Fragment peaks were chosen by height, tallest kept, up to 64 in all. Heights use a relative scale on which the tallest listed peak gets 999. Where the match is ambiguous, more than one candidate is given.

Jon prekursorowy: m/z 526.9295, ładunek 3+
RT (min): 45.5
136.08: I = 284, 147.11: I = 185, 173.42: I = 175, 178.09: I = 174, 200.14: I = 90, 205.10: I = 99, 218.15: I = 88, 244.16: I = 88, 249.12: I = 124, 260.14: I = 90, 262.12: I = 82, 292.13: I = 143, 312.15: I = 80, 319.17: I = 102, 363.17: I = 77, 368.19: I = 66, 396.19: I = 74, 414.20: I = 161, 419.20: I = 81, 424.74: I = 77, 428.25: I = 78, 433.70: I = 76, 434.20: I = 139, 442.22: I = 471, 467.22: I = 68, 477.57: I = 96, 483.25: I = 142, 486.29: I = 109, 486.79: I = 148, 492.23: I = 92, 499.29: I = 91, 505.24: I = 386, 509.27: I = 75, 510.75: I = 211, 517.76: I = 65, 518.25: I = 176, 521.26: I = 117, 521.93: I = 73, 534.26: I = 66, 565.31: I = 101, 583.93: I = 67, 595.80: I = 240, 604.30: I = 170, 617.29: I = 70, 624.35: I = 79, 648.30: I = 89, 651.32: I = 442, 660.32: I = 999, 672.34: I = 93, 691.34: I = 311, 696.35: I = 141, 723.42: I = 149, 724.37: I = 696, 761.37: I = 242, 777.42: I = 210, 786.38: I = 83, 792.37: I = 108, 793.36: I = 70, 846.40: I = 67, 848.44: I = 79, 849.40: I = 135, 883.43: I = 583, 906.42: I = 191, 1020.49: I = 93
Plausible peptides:
#1 MKEGIHPNYYQAK - very strong, 99%
Modified residues: none | Formula: C71H107N19O20S | Calculated monoisotopic mass: 1577.7660 Da | Precursor mass error: +0.4 ppm | Intensity explained: 51% | Backbone bonds with an ion: 11 of 12 | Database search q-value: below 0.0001 | Source protein: Large ribosomal subunit protein bL31 (rpmE, C0CU61) | Protein positions: 24-36 | Neutral mass: 1577.767 Da | Order taken from the database: G4-I5
Annotation: 147.11 is y1, 218.15 is y2, 509.27 is y4, 672.34 is y5, 786.38 is y6, 883.43 is y7, 442.22 is y7^2+, 1020.49 is y8, 510.75 is y8^2+, 595.80 is y10^2+, 660.32 is y11^2+, 724.37 is y12^2+, 483.25 is y12^3+, 260.14 is b2, 696.35 is b6, 617.29 is b10^2+, 200.14 is y2-H2O, 433.70 is y7-NH3^2+, 651.32 is y11-H2O^2+, 292.13 is internal-YQ, 428.25 is internal-KEGI, 136.08 is imm(Y)
Likely co-fragmented peptide: FGGTSVADSGR [z=2] - 205.10 is b2, 262.12 is b3, 319.17 is y3, 363.17 is b4, 434.20 is y4, 505.24 is y5, 604.30 is y6, 691.34 is y7, 849.40 is y9, 906.42 is y10

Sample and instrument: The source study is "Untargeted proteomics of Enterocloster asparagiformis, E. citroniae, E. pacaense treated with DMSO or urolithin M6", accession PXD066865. Conditions of this sample: material: cell lysate; treatment: vehicle (DMSO); time: 4 h. Digested with trypsin. MS used: Orbitrap Fusion.